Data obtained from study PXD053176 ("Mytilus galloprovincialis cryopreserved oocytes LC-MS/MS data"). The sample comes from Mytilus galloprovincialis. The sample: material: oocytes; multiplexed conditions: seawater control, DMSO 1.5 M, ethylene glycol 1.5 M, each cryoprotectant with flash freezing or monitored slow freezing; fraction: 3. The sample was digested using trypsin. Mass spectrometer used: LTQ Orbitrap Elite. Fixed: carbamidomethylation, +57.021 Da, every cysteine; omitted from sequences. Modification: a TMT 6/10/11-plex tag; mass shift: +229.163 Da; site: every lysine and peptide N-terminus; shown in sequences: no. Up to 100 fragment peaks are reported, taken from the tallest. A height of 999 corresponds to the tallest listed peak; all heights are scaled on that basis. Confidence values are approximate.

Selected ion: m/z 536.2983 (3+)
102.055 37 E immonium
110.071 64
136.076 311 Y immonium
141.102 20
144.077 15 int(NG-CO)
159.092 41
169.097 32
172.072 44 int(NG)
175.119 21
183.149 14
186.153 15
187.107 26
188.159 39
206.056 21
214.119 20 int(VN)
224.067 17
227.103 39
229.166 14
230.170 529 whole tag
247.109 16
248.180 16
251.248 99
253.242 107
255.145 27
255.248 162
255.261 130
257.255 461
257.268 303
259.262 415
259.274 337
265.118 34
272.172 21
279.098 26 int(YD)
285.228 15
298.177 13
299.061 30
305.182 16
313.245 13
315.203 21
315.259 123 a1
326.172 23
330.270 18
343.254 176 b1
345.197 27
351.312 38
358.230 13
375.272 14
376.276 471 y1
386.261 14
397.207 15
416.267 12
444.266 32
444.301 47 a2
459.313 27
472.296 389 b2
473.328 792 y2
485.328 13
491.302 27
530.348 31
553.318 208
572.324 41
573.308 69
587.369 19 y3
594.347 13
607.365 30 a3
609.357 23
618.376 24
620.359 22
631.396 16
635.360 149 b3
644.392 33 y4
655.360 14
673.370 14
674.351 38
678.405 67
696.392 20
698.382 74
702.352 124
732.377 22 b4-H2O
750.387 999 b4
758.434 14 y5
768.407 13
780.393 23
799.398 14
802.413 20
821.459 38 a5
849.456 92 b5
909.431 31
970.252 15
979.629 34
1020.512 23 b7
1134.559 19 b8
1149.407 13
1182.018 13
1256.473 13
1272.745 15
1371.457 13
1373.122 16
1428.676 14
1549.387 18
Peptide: IEYDVNGNPK
Est. probability: 99%
Other contenders: none in contention
Modified residues: only the fixed ones; Precursor error: -2.3 ppm; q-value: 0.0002; Source protein: VWFD domain-containing protein (MGAL_10B092382A, A0A8B6HNF8); Location: 1461-1470; Precursor neutral mass: 1605.873 Da